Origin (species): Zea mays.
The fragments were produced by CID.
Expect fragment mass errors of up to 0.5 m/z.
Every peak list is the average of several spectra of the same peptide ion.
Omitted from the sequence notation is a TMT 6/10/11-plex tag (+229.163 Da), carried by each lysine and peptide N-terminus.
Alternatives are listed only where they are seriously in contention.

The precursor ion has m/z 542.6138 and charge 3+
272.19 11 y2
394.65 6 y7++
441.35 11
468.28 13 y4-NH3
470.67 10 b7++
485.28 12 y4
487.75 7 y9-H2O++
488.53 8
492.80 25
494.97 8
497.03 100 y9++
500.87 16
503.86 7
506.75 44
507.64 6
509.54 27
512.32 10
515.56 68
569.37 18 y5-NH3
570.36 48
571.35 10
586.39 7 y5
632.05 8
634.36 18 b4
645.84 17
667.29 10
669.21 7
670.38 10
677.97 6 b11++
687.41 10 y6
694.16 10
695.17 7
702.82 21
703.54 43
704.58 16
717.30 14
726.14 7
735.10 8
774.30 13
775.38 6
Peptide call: AGM[Oxidation]EFGTTTGRPR - confident
Modified residues: oxidation on M3
Molecular formula: C65[13C]4H113N20[15N]O22S
Calculated monoisotopic mass: 1624.8194 Da
Matched intensity: 31%
From protein: Adenylosuccinate synthetase, chloroplastic (PURA, O24578)
Residues: 352-364
Organism: Zea mays
Residues the ladder does not order: A1-E4, F5-G6, G10-R11, P12-R13